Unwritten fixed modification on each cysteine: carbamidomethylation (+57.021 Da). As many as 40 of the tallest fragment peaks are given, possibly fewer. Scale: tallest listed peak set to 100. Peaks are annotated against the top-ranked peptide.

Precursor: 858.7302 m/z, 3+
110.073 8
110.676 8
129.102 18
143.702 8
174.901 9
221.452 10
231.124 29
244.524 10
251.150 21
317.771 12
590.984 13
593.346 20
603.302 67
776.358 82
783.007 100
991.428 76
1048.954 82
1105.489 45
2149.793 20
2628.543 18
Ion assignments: 110.073 = immonium H | 251.150 = internal HL | 593.346 = b5 | 603.302 = y12²⁺ | 776.358 = y16²⁺ | 991.428 = y20²⁺ | 1048.954 = y21²⁺ | 1105.489 = y22²⁺
ID: VKHLDGEEDGSSDQSQASGTTGGRR, possible, 60% or none of these, possible, 40%
Precursor neutral mass: 2573.169 Da

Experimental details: Sampled organism(s): Homo sapiens. Digestion enzyme: trypsin. The fragments were produced by HCD.